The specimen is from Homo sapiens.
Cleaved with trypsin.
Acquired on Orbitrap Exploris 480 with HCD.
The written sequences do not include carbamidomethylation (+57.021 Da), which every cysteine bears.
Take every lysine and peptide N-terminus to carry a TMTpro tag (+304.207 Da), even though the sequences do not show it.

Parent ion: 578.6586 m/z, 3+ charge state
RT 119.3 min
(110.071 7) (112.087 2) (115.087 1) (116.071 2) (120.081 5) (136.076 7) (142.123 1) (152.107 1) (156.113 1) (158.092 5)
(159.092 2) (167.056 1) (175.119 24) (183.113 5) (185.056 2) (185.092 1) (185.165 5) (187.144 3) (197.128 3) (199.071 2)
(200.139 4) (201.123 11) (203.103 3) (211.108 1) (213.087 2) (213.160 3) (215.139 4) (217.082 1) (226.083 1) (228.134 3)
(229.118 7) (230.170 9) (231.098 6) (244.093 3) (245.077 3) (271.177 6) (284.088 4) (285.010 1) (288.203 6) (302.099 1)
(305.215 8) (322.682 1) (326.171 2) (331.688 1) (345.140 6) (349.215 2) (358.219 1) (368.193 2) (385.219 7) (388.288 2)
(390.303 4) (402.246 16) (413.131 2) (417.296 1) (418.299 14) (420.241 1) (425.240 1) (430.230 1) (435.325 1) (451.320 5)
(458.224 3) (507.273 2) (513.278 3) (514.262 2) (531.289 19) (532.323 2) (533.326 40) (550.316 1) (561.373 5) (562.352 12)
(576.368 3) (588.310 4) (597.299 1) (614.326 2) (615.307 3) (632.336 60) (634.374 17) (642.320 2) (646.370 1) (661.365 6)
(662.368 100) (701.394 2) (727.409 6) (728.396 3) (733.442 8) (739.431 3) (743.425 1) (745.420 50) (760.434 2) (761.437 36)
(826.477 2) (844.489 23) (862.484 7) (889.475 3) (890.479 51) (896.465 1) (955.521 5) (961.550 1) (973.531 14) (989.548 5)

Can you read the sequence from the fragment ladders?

Precursor neutral mass is 1732.954 Da (m/z 578.6586, charge state 3+).

y ladder, starting at 19.018 for water plus a proton, read from the C-terminus:
y1 175.119: +156.101 = R
y2 288.203: +113.084 = L/I
y3 402.246: +114.043 = N
y4 531.289: +129.043 = E
y5 632.336: +101.047 = T
y6 745.420: +113.084 = L/I
y7 844.489: +99.069 = V
y8 973.531: +129.042 = E
From the final y ion to the full peptide (MH+): 760.43 = unidentified residues

b-ion ladder, read starting at the N-terminus, from a single proton (1.007):
b1 418.299: +417.292 = L/I with the terminal +304.21
b2 533.326: +115.027 = D
b3 662.368: +129.042 = E
b4 761.437: +99.069 = V
b5 890.479: +129.042 = E
b6 989.548: +99.069 = V

Matched to LDEVEVLTENLR, 1732.953 Da calc. Note that the steps do not separate L from I.

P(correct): 0.99
Peak assignments: 175.119 is y1+, 288.203 is y2+, 402.246 is y3+, 531.289 is y4+, 632.336 is y5+, 745.420 is y6+, 844.489 is y7+, 973.531 is y8+, 418.299 is b1+, 533.326 is b2+, 662.368 is b3+, 761.437 is b4+, 890.479 is b5+, 989.548 is b6+, 158.092 is y1-NH3+, 271.177 is y2-NH3+, 385.219 is y3-NH3+, 513.278 is y4-H2O+, 514.262 is y4-NH3+, 614.326 is y5-H2O+, 615.307 is y5-NH3+, 727.409 is y6-H2O+, 728.396 is y6-NH3+, 826.477 is y7-H2O+, 955.521 is y8-H2O+, 743.425 is b4-H2O+, 390.303 is a1+, 634.374 is a3+, 733.442 is a4+, 862.484 is a5+, 961.550 is a6+, 185.165 is internal VL-CO, 187.144 is internal LT-CO, 197.128 is internal LT-H2O, 200.139 is internal NL-CO, 201.123 is internal EV-CO, 203.103 is internal TE-CO, 211.108 is internal EV-H2O, 213.087 is internal TE-H2O, 213.160 is internal VL, 215.139 is internal LT, 217.082 is internal DE-CO, 226.083 is internal EN-H2O, 228.134 is internal NL, 229.118 is internal EV, 231.098 is internal TE, 244.093 is internal EN, 245.077 is internal DE, 345.140 is internal TEN, 458.224 is internal LTEN, 112.087 is R-NH3 immonium, 305.215 is intact tag